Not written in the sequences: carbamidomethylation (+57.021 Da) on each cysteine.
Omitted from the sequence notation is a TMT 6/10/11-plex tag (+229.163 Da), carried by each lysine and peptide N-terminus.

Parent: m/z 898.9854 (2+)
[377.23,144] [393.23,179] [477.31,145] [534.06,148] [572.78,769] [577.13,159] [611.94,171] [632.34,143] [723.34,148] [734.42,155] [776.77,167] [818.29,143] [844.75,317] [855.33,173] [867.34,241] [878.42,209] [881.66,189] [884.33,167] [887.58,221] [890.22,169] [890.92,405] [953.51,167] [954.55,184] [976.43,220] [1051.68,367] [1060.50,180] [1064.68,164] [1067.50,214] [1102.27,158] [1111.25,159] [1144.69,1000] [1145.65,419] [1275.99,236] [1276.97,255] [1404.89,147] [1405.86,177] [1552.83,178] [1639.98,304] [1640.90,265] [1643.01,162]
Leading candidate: YESNMVLVGVVAMR, very likely
Modifications: only the fixed ones
Formula: C76[13C]4H134N19[15N]O22S2
Theoretical neutral mass: 1795.9528 Da
Precursor error: +1.9 ppm
Matched intensity: 17%
Bonds covered: 6 of 13
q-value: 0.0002
Order taken from the database: S3-N4, M5-V6, L7-V8, G9-V11, A12-R14
Fragment assignments: 377.23: y3, 632.34: y6, 844.75: y8, 1275.99: y12, 1404.89: y13, 393.23: b1, 723.34: b4, 953.51: b6, 890.22: precursor-H2O 2+

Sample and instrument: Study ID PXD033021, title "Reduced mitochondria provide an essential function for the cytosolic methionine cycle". The specimen is from Paratrimastix pyriformis. The sample: material: cells; tmt channels: differential centrifugation subcellular fractions (LOPIT). Proteolytic enzyme: trypsin. The instrument was Orbitrap Fusion, and the fragmentation method was CID. MS2 resolution: low (0.5 m/z tolerance).